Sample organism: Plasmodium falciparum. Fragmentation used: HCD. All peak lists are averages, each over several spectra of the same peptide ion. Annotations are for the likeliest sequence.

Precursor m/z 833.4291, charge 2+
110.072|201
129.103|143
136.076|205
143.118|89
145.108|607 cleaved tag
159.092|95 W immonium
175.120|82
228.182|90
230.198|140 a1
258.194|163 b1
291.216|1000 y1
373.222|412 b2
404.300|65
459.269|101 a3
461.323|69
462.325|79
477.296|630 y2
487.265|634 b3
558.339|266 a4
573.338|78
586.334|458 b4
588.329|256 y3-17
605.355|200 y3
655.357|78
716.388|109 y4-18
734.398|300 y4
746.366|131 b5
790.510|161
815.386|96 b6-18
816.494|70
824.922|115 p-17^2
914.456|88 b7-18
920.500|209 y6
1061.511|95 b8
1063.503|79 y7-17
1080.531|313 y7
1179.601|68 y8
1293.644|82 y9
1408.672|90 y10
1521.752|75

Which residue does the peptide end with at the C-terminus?
Lysine, K.

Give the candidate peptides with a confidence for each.
[+144.1021]-IDNVC[+57.0215]SVEQWK[+144.1021] (almost certain)

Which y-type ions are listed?
y1, y2, y3, y4, y6, y7, y8, y9 and y10.

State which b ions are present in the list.
b1, b2, b3, b4, b5 and b8.